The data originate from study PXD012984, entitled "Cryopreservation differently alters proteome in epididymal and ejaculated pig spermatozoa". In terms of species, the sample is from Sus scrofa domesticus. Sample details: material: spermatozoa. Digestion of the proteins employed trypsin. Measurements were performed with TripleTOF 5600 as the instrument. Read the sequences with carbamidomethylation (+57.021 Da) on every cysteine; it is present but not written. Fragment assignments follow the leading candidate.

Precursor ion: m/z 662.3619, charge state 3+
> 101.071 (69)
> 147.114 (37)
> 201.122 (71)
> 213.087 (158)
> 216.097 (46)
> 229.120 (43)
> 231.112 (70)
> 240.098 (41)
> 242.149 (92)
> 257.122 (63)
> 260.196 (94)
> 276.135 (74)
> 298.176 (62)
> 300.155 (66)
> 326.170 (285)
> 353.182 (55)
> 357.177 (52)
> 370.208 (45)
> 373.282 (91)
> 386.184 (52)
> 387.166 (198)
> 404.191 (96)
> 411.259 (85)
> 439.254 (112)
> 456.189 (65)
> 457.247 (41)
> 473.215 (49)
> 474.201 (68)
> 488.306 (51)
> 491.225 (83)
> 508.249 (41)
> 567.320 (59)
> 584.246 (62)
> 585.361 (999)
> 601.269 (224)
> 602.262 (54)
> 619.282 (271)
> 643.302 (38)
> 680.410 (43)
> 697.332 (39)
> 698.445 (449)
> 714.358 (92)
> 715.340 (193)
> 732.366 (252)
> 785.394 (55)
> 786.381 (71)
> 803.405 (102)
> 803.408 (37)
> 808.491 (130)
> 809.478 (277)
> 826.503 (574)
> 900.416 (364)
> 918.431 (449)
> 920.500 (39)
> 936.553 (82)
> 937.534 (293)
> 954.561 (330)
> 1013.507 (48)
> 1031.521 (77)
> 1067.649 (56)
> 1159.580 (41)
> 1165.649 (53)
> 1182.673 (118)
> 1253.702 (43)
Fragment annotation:
| m/z | ion |
|---|---|
| 101.071 | a1 |
| 147.114 | y1 |
| 201.122 | internal-DL-CO |
| 213.087 | internal-PD |
| 216.097 | internal-QS |
| 229.120 | internal-DL |
| 242.149 | internal-QL |
| 257.122 | internal-QQ |
| 260.196 | y2 |
| 276.135 | b2 |
| 300.155 | internal-LAD |
| 326.170 | internal-LPD |
| 357.177 | internal-DLQ |
| 370.208 | internal-LQQ |
| 373.282 | y3 |
| 386.184 | b3-H2O |
| 387.166 | b3-NH3 |
| 404.191 | b3 |
| 439.254 | internal-LPDI |
| 473.215 | b4-H2O |
| 474.201 | b4-NH3 |
| 488.306 | y4 |
| 491.225 | b4 |
| 585.361 | y5 |
| 601.269 | b5-H2O |
| 602.262 | b5-NH3 |
| 619.282 | b5 |
| 698.445 | y6 |
| 714.358 | b6-H2O |
| 715.340 | b6-NH3 |
| 732.366 | b6 |
| 785.394 | b7-H2O |
| 786.381 | b7-NH3 |
| 803.405 | b7 |
| 808.491 | y7-H2O |
| 809.478 | y7-NH3 |
| 826.503 | y7 |
| 900.416 | b8-H2O |
| 918.431 | b8 |
| 920.500 | y16-NH3²⁺ |
| 936.553 | y8-H2O |
| 937.534 | y8-NH3 |
| 954.561 | y8 |
| 1013.507 | b9-H2O |
| 1031.521 | b9 |
| 1067.649 | y9 |
| 1159.580 | b10 |
| 1165.649 | y10-NH3 |
| 1182.673 | y10 |
| 1253.702 | y11 |
Ranked matches:
1) QFQSQLADLQQLPDILK: 99%
Modifications: none; Chemical formula: C89H145N23O28; Mass error: +0.5 ppm; Backbone bonds with an ion: 15 of 16; Neutral mass: 1984.064 Da; Stretches of unproven order: Q1-F2